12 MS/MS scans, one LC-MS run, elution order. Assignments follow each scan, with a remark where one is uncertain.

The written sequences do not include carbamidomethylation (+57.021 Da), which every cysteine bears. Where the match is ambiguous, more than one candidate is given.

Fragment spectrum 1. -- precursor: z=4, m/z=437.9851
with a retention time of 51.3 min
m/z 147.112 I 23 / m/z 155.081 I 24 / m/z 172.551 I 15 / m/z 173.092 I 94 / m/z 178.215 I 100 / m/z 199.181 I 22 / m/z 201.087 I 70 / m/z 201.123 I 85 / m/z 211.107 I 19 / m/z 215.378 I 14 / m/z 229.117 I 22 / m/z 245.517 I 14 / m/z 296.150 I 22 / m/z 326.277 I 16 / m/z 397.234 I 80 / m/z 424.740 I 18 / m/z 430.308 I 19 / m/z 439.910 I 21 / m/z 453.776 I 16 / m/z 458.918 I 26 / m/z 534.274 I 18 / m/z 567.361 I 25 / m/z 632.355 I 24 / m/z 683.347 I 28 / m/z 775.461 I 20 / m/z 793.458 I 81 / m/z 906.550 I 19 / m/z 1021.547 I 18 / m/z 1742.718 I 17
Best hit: AEVEGK[+114.0429]DLPEHAVLK
Assignment confidence: 0.99
Next best: n/a
Fragment annotation: a2 173.092, EV-CO internal 201.123, y7 793.458, y7++ 397.234, b2 201.087, y5 567.361, y10++ 632.355, y1 147.112, EV internal 229.117, y7-H2O 775.461, y8 906.550, y4 430.308, EV-H2O internal 211.107, y8++ 453.776

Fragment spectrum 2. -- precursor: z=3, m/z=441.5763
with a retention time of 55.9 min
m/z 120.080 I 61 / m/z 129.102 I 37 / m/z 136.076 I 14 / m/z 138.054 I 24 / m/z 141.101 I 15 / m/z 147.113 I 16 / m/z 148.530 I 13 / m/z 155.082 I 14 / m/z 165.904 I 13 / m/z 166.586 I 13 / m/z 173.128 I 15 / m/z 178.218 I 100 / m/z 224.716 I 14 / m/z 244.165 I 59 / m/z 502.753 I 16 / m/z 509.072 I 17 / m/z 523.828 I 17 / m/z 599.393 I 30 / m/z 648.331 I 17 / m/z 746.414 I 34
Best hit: AM[+15.9949]LSTGFK[+114.0429]IPK
Assignment confidence: 0.90
Next best: n/a
Fragment annotation: imm F 120.080, y2 244.165, y1-H2O 129.102, y4 599.393, y1 147.113, b2-CH4SO 155.082

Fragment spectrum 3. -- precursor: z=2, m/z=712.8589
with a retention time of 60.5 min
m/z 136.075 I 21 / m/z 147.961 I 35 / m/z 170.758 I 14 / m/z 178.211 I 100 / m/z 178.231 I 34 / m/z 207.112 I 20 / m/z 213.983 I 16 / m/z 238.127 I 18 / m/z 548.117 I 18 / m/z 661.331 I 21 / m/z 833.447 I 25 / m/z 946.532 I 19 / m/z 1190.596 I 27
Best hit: YADELAK[+114.0429]MELK
Assignment confidence: 0.75
Next best: YADELAKMELK[+114.0429] (prob. 0.15)
The site of the modification is ambiguous.
Fragment annotation for the leading candidate: y9 1190.596, y6 833.447, imm Y 136.075, a2 207.112, y7 946.532

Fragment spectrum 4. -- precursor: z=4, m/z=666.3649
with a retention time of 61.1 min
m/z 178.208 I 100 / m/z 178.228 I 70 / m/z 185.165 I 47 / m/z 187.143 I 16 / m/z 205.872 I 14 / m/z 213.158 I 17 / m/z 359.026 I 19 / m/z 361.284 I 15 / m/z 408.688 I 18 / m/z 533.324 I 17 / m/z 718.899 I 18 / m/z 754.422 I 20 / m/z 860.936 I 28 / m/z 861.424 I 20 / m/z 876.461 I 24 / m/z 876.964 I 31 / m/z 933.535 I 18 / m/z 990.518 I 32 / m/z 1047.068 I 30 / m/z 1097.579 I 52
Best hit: VLAGQTLDINMAGEPKPDRPK[+114.0429]GLK
Assignment confidence: 0.30
Next best: VLAGQTLDINMAGEPK[+114.0429]PDRPKGLK (prob. 0.20); VLAGQTLDINMAGEPKPDRPKGLK[+114.0429] (prob. 0.05)
The site of the modification is ambiguous.
Fragment annotation for the leading candidate: y19++ 1097.579, a2 185.165, y17++ 990.518, y15++ iso1 876.964, y18++ 1047.068, y15++ 876.461, b2 213.158

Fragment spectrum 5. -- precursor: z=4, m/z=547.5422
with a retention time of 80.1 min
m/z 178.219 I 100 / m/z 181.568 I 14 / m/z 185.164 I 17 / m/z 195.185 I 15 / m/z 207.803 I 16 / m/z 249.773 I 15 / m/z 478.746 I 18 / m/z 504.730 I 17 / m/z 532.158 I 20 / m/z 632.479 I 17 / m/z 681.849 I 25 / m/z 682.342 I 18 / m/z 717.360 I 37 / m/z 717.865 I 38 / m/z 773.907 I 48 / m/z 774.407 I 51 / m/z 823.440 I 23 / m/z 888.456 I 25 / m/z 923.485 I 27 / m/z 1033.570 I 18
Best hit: VLEAEVLALK[+114.0429]MAEESERR
Assignment confidence: 0.90
Next best: n/a
Fragment annotation: y12++ iso1 774.407, y12++ 773.907, y11++ iso1 717.865, y11++ 717.360, y15++ 923.485, y10++ 681.849, y13++ 823.440, a2 185.164

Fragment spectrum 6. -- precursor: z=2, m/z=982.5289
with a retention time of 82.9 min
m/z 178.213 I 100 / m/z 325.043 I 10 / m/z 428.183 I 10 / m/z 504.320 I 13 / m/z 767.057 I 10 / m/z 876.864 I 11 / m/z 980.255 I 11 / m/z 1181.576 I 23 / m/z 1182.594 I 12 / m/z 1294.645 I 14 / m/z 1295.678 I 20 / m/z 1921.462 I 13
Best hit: TALAAK[+114.0429]IAEESNFPFIK
Assignment confidence: 0.60
Next best: n/a
Fragment annotation: y10 1181.576, b12-H2O 1295.678, y11 1294.645, y4 504.320, b11-NH3 1182.594

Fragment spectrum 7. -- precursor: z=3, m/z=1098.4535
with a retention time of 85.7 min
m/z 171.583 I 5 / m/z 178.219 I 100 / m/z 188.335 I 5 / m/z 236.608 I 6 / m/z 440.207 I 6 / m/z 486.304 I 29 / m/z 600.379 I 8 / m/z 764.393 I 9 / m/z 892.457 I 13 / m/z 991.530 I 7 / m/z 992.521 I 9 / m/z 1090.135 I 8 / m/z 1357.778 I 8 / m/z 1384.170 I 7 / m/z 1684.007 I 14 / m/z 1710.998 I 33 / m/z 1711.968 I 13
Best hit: AECSQCSNNESK[+114.0429]SEMDEMAVQLDDVFR
Assignment confidence: 0.60
Next best: n/a
Fragment annotation: y7 892.457, y6 764.393, y8 991.530

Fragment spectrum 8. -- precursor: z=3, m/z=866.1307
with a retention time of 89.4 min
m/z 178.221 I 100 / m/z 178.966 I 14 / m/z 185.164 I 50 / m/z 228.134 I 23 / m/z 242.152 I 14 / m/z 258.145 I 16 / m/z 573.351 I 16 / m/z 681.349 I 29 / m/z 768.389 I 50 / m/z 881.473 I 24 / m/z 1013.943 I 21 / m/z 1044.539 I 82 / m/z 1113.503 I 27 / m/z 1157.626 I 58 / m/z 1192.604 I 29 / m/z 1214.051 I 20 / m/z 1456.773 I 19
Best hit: IVSVDK[+114.0429]QQQWLLYLSNSGYLK
Assignment confidence: 0.90
Next best: n/a
Fragment annotation: y9 1044.539, y10 1157.626, a2 185.164, y7 768.389, y6 681.349, y19++ 1192.604, y8 881.473, y12 1456.773

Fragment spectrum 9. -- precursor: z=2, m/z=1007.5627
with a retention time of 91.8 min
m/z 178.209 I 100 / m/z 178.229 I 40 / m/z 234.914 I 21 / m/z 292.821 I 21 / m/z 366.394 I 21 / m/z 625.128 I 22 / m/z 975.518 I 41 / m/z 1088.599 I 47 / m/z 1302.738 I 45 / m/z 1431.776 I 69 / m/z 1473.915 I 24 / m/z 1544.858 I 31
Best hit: LQEVIETLLSLEK[+114.0429]QTR
Assignment confidence: 0.90
Next best: n/a
Fragment annotation: y11 1431.776, y8 1088.599, y10 1302.738, y7 975.518, y12 1544.858

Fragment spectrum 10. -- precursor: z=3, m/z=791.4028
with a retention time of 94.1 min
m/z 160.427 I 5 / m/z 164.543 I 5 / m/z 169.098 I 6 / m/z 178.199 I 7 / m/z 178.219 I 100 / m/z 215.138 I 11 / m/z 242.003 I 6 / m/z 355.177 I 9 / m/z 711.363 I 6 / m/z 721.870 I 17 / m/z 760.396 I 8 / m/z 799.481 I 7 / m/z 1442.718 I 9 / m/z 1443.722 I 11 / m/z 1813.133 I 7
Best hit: ELPAWVSFPDVEK[+114.0429]AEWLNK
Assignment confidence: 0.60
Next best: n/a
Fragment annotation: y11++ 721.870, y11 iso1 1443.722, a2 215.138, PAW internal 355.177, y11 1442.718, y6 760.396

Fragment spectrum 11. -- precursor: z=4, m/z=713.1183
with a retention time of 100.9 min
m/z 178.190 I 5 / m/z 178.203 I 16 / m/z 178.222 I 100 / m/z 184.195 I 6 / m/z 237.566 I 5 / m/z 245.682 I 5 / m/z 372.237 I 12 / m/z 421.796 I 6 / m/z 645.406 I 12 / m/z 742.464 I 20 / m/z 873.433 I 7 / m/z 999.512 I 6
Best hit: ESIK[+114.0429]DLADYASKNLEAMNPPLFLR
Assignment confidence: 0.30
Next best: ESIKDLADYASK[+114.0429]NLEAMNPPLFLR (prob. 0.30)
The site of the modification is ambiguous.
Fragment annotation for the leading candidate: y6 742.464, y5 645.406

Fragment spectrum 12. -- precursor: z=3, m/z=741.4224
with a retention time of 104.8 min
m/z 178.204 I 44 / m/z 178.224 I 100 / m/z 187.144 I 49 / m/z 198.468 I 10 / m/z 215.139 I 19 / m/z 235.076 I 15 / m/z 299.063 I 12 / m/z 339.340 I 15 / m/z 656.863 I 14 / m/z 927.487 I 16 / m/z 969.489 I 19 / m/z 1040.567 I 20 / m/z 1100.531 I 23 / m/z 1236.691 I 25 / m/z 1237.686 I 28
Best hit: TILALMK[+114.0429]TPVLFDIYEIK
Assignment confidence: 0.60
Next best: n/a
Fragment annotation: a2 187.144, y10 iso1 1237.686, y10 1236.691, y8 1040.567, b2 215.139, y7 927.487

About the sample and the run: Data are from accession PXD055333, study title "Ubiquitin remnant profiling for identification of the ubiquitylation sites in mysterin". Sample source (organism): Homo sapiens. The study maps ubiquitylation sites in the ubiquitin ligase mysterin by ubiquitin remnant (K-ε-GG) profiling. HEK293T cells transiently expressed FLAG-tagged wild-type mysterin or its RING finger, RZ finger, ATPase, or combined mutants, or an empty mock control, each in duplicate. enzyme=trypsin. The peptide ions were fragmented by HCD; the mass spectrometer was Orbitrap Fusion Lumos.